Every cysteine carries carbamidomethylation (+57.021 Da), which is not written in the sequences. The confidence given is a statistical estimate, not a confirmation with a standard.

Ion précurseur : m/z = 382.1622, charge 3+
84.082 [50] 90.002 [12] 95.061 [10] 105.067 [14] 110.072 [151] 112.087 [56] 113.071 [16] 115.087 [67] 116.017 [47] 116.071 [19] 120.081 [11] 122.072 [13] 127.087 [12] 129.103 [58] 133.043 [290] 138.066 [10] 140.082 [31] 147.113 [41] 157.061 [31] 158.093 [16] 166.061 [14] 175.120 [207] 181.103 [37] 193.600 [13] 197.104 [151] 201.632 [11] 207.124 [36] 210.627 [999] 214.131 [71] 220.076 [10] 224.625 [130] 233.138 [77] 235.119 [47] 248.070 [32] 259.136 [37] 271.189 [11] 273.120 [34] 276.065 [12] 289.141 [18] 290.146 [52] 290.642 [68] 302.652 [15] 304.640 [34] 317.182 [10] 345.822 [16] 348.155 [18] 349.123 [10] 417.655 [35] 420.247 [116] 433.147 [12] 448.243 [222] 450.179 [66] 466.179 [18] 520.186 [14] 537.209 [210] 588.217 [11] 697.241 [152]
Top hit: GRPHCSCDR
Assignment confidence: 99%
Modified residues: only the fixed ones | Chemical formula: C42H69N19O15S2 | Share of listed intensity explained: 55% | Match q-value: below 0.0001 | Protein: Agrin (Agrn, A2ASQ1) | Location: 305-313 | Precursor neutral mass: 1143.465 Da
Labelled peaks: H immonium (110.07); R-NH3 immonium (112.09); C(cam) immonium (133.04); y1-NH3 (158.09); y1 (175.12); b2-NH3 (197.10); internal PH-CO (207.12); b2 (214.13); internal CS-CO (220.08); b4++ (224.63); internal PH (235.12); internal CS (248.07); y2-NH3 (273.12); internal CD (276.07); y2 (290.15); b5++ (304.64); b6++ (348.16); y5++ (349.12); y6++ (417.66); a4 (420.25); y3-NH3 (433.15); b4 (448.24); y3 (450.18); y7++ (466.18); y4-NH3 (520.19); y4 (537.21); y5 (697.24)

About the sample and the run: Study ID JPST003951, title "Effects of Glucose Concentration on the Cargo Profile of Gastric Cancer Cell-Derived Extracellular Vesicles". Organism of origin: Mus musculus. Recorded for this sample: strain: GAN-KP gastric cancer cells; material: extracellular vesicles from conditioned medium. Digestion protease: trypsin. The peptides were measured on Q Exactive.